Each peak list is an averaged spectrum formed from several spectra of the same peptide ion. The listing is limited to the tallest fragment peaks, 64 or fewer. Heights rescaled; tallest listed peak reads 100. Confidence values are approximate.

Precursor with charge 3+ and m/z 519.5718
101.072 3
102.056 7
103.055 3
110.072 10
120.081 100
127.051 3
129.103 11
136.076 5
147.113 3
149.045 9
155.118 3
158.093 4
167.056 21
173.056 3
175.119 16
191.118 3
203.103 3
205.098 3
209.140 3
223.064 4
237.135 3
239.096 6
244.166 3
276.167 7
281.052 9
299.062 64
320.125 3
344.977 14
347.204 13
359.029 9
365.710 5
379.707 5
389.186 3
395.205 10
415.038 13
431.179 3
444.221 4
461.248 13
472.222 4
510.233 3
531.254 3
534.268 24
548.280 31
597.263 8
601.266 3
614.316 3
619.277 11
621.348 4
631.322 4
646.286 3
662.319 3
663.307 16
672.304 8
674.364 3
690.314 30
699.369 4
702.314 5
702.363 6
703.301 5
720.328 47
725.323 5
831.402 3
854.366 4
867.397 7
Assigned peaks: y1 +R = 175.119 | y2 +T = 276.167 | y3 +A = 347.204 | y4 +N = 461.248 | y5 +S = 548.280 | y6 +D = 663.307 | y7 +G = 720.328 | y8 +F = 867.397 | b3 +KME = 389.186 | b5 +TE = 619.277 | b6 +A = 690.314 | y1-NH3 = 158.093 | y4-NH3 = 444.221 | y5-NH3 = 531.254 | y6-NH3 = 646.286 | y7-H2O = 702.314 | y7-NH3 = 703.301 | b4-H2O = 472.222 | b5-H2O = 601.266 | b6-H2O = 672.304 | a6 = 662.319 | GD internal = 173.056 | FG internal = 205.098 | FGD internal = 320.125 | ETEA internal = 431.179 | immonium E = 102.056 | immonium F = 120.081
Peptide: KMETEAFGDSNATR [secure]
Modifications: none; Calculated monoisotopic mass: 1555.6937 Da; Cleavages seen: 10 of 13; Order not shown by the fragments: K1-E3, T4-E5

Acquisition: Sample organism: Escherichia coli. The method of fragmentation was HCD.